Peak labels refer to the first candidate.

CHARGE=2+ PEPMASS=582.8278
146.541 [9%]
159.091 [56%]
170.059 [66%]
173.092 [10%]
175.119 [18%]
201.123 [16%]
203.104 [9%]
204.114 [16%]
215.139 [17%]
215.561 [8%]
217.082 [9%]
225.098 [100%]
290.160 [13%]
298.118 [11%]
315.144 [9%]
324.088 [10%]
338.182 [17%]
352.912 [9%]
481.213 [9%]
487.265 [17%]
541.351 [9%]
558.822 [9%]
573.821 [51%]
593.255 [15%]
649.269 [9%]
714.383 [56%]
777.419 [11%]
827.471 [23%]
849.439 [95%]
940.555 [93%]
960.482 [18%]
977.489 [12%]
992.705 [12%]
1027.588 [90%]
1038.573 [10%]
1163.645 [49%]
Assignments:
ion	m/z
y1 +R	175.12
y4 +TPN	487.27
y6 +QV	714.38
y7 +L	827.47
y8 +L	940.56
y9 +S	1027.59
b2 +HS	225.10
b3 +L	338.18
prec-18^2	573.82
int(SL)	201.12
Proposed peptide: HSLLQVTPNR
Certainty: almost certain, 99%
Modified residues: none
Calculated mass: 1163.6411 Da
Precursor mass error: -0.0 ppm
Explained intensity: 49%
Bonds covered: 6 of 9
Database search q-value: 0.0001
Organism: Caenorhabditis elegans
Observed mass: 1163.641 Da

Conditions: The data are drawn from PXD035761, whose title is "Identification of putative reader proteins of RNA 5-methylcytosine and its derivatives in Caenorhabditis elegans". The sample was prepared from Caenorhabditis elegans. RNA pulldown study to find proteins that read 5-methylcytosine (m5C) and its oxidised derivatives (hm5C, hm5Cm, f5C) in C. elegans. Biotinylated RNA baits carrying modified cytosines in single-strand, double-strand and loop contexts were incubated with whole-worm lysates from gravid adults, with beads-only and unmodified-C baits as controls, in biological triplicate. Sample details: material: whole worm lysate, RNA bait pulldown; time: gravid adult; medium: NGM plates with E. coli HB101. Protein digestion was performed with trypsin. Acquired on Q Exactive. Charge deconvolution was applied to those fragments whose charge was readable.